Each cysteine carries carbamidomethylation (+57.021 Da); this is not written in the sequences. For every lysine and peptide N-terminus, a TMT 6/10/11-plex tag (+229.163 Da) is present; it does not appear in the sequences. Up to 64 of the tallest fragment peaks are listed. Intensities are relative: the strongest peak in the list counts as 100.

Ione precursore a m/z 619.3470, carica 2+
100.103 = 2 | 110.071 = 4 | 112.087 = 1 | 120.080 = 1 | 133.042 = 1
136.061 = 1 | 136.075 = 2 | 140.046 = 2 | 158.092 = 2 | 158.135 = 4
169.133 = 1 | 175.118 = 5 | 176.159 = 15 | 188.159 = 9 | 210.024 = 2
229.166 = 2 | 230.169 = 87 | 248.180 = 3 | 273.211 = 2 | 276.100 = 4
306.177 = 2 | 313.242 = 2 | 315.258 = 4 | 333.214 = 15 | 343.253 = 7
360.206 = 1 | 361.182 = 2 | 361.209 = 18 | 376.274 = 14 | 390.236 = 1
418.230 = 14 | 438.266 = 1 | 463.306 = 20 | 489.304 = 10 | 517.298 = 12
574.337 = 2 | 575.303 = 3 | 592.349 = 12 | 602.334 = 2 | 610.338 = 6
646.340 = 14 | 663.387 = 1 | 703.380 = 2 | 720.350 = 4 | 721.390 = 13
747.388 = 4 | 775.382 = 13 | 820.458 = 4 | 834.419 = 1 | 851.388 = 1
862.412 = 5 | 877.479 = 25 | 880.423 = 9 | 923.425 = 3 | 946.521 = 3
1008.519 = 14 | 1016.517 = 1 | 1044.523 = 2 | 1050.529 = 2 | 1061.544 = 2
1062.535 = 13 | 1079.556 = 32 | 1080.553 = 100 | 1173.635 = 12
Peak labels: 230.17 (whole tag) | 877.48 (y6) | 463.31 (y2) | 361.21 (b1) | 333.21 (a1) | 418.23 (b2) | 646.34 (b4) | 376.27 (y1) | 721.39 (y4) | 775.38 (b5) | 517.30 (b3) | 592.35 (y3) | 489.30 (a3) | 610.34 (precursor-H2O++) | 862.41 (b6) | 820.46 (y5) | 747.39 (a5) | 703.38 (y4-H2O) | 574.34 (y3-H2O) | 834.42 (a6) | 390.24 (a2)
Candidate peptides: {"MGVEESK": 0.99}
Chemical formula: C47[13C]8H94N10[15N]2O17S
Calculated monoisotopic mass: 1236.6790 Da
Explained intensity: 51%
Bond coverage: 6 of 6
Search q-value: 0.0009
Species: Nematostella vectensis

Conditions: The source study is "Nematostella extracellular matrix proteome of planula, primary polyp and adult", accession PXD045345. The analysed material came from Nematostella vectensis. Conditions of this sample: material: decellularized mesoglea (extracellular matrix). Protein cleavage by trypsin. The mass spectrometer was Q Exactive.